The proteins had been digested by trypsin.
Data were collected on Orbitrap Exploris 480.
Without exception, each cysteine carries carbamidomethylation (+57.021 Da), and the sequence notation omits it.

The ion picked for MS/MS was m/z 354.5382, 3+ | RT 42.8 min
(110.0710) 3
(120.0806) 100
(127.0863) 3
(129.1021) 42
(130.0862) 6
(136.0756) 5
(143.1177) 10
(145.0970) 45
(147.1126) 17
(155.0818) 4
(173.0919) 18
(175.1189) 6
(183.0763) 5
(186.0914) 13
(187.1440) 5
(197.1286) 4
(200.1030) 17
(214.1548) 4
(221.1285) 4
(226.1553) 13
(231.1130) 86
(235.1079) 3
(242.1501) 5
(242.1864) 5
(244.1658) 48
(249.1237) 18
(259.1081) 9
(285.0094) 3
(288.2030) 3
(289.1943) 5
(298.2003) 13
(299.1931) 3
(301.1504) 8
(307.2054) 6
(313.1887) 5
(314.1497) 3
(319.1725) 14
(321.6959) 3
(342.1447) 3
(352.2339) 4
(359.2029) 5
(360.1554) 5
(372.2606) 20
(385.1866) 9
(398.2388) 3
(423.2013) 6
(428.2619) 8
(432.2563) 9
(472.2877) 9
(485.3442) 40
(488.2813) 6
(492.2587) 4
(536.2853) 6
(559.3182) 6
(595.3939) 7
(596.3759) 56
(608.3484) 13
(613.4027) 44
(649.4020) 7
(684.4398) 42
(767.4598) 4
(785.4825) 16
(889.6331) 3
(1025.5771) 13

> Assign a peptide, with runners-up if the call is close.
EFTAQIKPK, very high, 99%

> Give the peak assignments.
[(120.0806, "Imm-F"), (596.3759, "y5-NH3"), (244.1658, "y2"), (145.0970, "int. TA-CO"), (613.4027, "y5"), (129.1021, "y1-H2O"), (684.4398, "y6"), (485.3442, "y4"), (372.2606, "y3"), (173.0919, "int. TA"), (249.1237, "a2"), (147.1126, "y1"), (200.1030, "int. AQ"), (785.4825, "y7"), (226.1553, "y2-H2O"), (259.1081, "b2-H2O"), (301.1504, "int. TAQ"), (130.0862, "y1-NH3"), (307.2054, "y5++"), (313.1887, "int. AQI"), (242.1864, "int. IK"), (242.1501, "int. QI"), (360.1554, "b3-H2O"), (214.1548, "int. QI-CO"), (155.0818, "int. TA-H2O")]

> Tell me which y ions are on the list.
y1, y2, y3, y4, y5, y6 and y7.

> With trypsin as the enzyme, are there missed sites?
There are none.

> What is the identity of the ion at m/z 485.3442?
The peak at m/z 485.3442 comes from y4, that is, the last 4 residues (IKPK), charge 1+.

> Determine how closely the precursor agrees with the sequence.
Calculated m/z 354.5378 implies an error of +1.0 ppm.